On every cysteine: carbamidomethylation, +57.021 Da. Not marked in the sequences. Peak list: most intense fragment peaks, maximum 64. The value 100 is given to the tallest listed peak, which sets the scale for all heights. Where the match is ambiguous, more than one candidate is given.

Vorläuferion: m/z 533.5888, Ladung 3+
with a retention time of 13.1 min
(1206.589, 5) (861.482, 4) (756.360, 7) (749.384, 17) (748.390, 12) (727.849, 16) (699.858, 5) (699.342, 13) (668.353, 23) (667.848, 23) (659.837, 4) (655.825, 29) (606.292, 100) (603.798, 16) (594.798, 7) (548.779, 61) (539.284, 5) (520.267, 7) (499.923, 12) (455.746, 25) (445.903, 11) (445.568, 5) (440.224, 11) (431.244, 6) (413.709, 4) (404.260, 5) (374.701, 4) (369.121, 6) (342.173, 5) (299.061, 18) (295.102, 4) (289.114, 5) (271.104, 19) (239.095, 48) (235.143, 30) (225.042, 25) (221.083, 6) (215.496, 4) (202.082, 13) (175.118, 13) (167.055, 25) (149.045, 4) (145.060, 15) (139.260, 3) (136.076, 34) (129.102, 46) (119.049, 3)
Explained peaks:
m/z 175.12: y1 +R
m/z 455.75: y9++
m/z 520.27: y10++ +E
m/z 548.78: y11++ +G
m/z 606.29: y12++ +D
m/z 655.83: y13++ +V
m/z 699.34: y14++ +S
m/z 727.85: y15++ +G
m/z 756.36: y16++ +G
m/z 145.06: b2 +SG
m/z 202.08: b3 +G
m/z 289.11: b4 +S
m/z 271.10: b4-H2O
First choice: SGGSVDGEGGPAAERPR (99%)
Molecular formula: C63H103N23O26; Calculated monoisotopic mass: 1597.7445 Da; Mass error: +0.1 ppm; Matched intensity: 42%; Bonds covered: 9 of 16; From protein: Two-component regulator (FRAAL6413, Q0RBZ4); Organism: Frankia alni; Residues whose order the peaks leave open: G9-P16

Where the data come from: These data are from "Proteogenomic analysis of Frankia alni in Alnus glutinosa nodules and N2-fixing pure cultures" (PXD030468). The sample was prepared from Frankia alni. Sample details: strain: ACN14a. Cleavage enzyme: trypsin. Measured on Q Exactive HF.